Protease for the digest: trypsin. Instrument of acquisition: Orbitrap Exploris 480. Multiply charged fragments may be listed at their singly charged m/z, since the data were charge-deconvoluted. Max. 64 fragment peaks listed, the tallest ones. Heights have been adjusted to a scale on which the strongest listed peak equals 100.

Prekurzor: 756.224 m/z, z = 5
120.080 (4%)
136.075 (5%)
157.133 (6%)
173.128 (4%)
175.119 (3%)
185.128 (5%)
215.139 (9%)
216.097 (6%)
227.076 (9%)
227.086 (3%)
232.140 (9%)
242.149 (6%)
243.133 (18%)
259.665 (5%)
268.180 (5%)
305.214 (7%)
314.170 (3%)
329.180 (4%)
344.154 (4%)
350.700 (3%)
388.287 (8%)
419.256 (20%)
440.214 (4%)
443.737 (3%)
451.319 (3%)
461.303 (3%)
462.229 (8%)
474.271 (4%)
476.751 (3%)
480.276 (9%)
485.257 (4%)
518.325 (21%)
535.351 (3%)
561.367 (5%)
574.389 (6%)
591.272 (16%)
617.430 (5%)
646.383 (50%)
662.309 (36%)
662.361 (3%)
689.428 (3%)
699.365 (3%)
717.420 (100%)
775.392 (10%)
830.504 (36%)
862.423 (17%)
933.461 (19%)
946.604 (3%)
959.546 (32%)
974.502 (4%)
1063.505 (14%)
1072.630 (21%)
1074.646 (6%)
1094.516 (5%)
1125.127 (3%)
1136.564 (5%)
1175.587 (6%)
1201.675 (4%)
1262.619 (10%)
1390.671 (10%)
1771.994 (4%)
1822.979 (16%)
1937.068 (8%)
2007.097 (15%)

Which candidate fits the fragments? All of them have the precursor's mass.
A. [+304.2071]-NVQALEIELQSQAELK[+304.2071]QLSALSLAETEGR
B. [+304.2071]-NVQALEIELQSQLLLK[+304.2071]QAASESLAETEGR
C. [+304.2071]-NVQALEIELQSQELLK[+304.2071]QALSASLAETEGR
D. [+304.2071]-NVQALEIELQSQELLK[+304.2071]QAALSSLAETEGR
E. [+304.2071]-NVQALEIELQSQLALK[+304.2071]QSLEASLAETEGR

Option E. Per candidate, the matched b and y ions number 15 for A, 16 for B, 16 for C, 15 for D and 21 for E.

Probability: 0.99
Ion assignments:
  717.420 b4
  646.383 b3
  830.504 b5
  662.309 y6
  959.546 b6
  518.325 b2
  1072.630 b7
  419.256 b1
  933.461 y9
  243.133 internal-LE
  862.423 y8
  591.272 y5
  1822.979 y14
  2007.097 y16
  775.392 y7
  1390.671 y13
  1262.619 y12
  215.139 internal-LE-CO
  232.140 y2
  462.229 y4
  305.214 tag ion
  157.133 internal-AL-CO
  1175.587 y11
  216.097 internal-QS
  242.149 internal-LQ
  185.128 internal-AL
  561.367 internal-K[+304.2071]Q
  617.430 internal-ALK[+304.2071]
  485.257 internal-LEIE
  344.154 y3-NH3
  1201.675 b8
  329.180 internal-LQS
  175.119 y1
  689.428 a4
  314.170 internal-ALE